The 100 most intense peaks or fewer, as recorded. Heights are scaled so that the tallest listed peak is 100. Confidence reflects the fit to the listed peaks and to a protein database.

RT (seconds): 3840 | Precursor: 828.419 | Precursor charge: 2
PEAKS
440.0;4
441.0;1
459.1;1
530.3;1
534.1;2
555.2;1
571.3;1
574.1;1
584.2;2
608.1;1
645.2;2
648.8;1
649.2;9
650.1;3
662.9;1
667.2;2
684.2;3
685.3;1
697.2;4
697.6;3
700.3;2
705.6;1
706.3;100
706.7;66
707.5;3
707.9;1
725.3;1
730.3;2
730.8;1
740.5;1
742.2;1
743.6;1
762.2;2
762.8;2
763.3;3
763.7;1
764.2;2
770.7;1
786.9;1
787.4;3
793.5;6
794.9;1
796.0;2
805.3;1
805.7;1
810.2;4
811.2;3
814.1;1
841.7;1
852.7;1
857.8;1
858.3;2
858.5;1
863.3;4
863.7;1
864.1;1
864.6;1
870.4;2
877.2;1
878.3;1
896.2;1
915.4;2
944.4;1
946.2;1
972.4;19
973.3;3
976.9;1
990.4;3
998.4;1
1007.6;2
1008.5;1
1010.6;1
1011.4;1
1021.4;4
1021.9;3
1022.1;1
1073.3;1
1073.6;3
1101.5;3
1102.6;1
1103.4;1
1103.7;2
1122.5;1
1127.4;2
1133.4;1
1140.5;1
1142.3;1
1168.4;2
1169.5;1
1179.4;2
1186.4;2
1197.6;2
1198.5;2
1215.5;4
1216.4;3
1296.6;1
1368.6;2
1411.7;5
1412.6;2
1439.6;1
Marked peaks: y_6 at 649.2 | y_7 at 762.2 | y_9 at 972.4 | y_10 at 1101.5 | y_11 at 1215.5 | y_13 at 1411.7 | y_13^2 at 706.3 | b_6 at 684.2 | b_9 at 1007.6 | y_11-NH3 at 1198.5 | b_6-NH3 at 667.2 | b_7-H2O at 763.3 | b_9-NH3 at 990.4 | y_6+i at 650.1 | b_6+i at 685.3 | y_9+i at 973.3 | b_9+i at 1008.5 | y_10+i at 1102.6 | y_11+i at 1216.4 | y_13+i at 1412.6
Proposed sequence: MIPVNEPLLN(deam)GNESK
ID confidence: secure
Formula: C71H118N18O25S | Bonds covered: 6 of 14 | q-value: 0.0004 | Observed mass: 1654.823 Da | Order not fixed by the main ion series: M1-I2, P3-V4, P7-L8, N10-K15

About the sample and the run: The analysed material came from Rhizobium cf. leguminosarum. Sample conditions: material: whole cell lysate; treatment: sulfoquinovose. Protease for the digest: trypsin. Note that the data were acquired on LTQ Orbitrap Elite with CID fragmentation. Fragment tolerance: 0.5 m/z.